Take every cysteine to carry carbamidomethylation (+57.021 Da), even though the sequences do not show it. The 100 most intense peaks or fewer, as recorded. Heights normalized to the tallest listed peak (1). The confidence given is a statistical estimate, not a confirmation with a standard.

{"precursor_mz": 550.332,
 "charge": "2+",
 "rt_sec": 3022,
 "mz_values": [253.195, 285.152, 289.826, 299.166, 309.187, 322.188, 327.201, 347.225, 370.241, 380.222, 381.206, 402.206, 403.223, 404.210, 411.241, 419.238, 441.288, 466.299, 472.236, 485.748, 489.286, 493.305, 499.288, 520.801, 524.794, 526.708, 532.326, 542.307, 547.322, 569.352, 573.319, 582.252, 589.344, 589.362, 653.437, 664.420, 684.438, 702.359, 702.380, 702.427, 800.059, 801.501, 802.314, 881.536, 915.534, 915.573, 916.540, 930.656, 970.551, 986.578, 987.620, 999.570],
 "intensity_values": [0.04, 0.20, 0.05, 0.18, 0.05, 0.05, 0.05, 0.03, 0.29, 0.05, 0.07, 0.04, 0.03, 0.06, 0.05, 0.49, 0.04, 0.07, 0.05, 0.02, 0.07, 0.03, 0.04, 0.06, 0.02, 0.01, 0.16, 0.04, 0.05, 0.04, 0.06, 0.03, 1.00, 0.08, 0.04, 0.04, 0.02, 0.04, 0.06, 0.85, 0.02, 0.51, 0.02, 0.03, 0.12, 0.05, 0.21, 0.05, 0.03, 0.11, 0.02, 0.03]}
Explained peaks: 322.188 -> y2 +FR | 419.238 -> y3 +P | 532.326 -> y4 +L | 589.344 -> y5 +G | 702.427 -> y6 +L | 801.501 -> y7 +V | 915.534 -> y8 +N | 986.578 -> y9 +A | 299.166 -> b3 +LAN | 402.206 -> y3-NH3 | 380.222 -> b4-H2O | 381.206 -> b4-NH3 | 493.305 -> b5-H2O | 327.201 -> int(NVL)
Peptide call: LANVLGLPFR (prob. 99%)
Modified residues: none | Monoisotopic mass: 1098.6550 Da | Bond coverage: 8 of 9 | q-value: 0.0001 | Precursor neutral mass: 1098.649 Da

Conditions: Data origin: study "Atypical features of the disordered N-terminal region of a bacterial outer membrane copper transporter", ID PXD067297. This sample is of Caulobacter vibrioides NA1000 origin. Sample details: strain: NA1000; medium: PYE. Enzymatic digestion was performed using trypsin. What were the spectra measured on? timsTOF Pro.